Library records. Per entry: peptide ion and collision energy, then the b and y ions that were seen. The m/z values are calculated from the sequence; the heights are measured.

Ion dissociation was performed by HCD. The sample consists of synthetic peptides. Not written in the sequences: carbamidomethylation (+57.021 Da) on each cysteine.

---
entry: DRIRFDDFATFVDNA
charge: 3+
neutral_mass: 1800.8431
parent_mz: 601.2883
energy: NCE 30
mz: [204.098,319.125,402.212,459.725,533.259,568.778,619.302,692.836,742.370,799.884,803.416,856.905,918.443]
relInt: [10,4,9,17,4,13,48,100,31,51,1,5,1]
label: ["y2+","y3+","b6++","b7++","b8++","b9++","b10++","b11++","b12++","b13++","b6+","b14++","b7+"]

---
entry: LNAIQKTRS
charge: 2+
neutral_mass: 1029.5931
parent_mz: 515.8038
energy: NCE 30
mz: [106.050,228.134,262.151,299.171,310.180,363.199,366.722,402.240,412.255,459.262,463.283,491.294,540.314,619.352,732.436,803.473,917.516]
relInt: [7,65,8,89,4,24,11,63,8,79,17,40,3,100,46,85,15]
label: ["y1+","b2+","y2+","b3+","y5++","y3+","y6++","y7++","b4+","y8++","b8++","y4+","b5+","y5+","y6+","y7+","y8+"]

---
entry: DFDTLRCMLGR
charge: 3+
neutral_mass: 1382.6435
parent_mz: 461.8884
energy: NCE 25
mz: [175.119,232.140,263.103,345.224,378.130,396.702,453.244,503.768,561.281,634.816,636.296]
relInt: [2,2,6,3,2,3,6,22,100,4,2]
label: ["y1+","y2+","b2+","y3+","b3+","y6++","y7++","y8++","y9++","y10++","y5+"]